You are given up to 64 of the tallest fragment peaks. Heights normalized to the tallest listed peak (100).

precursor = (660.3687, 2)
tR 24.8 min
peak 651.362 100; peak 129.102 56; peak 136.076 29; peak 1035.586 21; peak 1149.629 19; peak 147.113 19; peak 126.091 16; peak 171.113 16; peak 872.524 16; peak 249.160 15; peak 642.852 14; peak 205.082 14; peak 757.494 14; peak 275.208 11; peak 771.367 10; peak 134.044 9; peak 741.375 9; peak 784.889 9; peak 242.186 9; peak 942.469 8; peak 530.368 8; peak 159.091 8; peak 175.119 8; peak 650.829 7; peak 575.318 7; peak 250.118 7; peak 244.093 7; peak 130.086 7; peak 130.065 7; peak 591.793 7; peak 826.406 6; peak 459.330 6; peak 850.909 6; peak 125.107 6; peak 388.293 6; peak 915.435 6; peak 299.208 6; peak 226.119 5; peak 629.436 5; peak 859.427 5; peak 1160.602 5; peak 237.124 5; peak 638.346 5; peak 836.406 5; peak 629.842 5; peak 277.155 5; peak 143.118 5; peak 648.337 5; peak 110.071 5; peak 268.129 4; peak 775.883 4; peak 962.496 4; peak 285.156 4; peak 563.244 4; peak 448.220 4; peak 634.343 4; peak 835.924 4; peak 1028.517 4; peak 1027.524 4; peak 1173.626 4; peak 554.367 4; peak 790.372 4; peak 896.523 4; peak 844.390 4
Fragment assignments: 129.102 -> y1-H2O | 130.086 -> y1-NH3 | 136.076 -> Imm-Y | 143.118 -> a1 | 147.113 -> y1 | 171.113 -> b1 | 242.186 -> int(LK) | 244.093 -> int(DGA) | 268.129 -> b2-NH3 | 275.208 -> y2 | 285.156 -> b2 | 388.293 -> y3 | 448.220 -> b3 | 459.330 -> y4 | 530.368 -> y5 | 563.244 -> b4 | 575.318 -> y11 2+ | 629.436 -> y6 | 651.362 -> precursor-H2O 2+ | 757.494 -> y8 | 790.372 -> b7 | 844.390 -> b8-NH3 | 872.524 -> y9 | 1027.524 -> b10-H2O | 1035.586 -> y10 | 1149.629 -> y11 | 1173.626 -> b11
Proposed peptide: (+42.01)-KNYDGAVAALKK (highly likely)
Modified residues: acetylation on the N-terminus | Theoretical neutral mass: 1318.7245 Da | Explained intensity: 61% | Bond coverage: 10 of 11 | Order not shown by the fragments: G5-A6

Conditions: Material from Prevotella intermedia ATCC 25611 = DSM 20706 was analysed. Experimental condition: strain: ATCC 25611. Digestion of the proteins employed trypsin. MS/MS acquired on Orbitrap Fusion Lumos.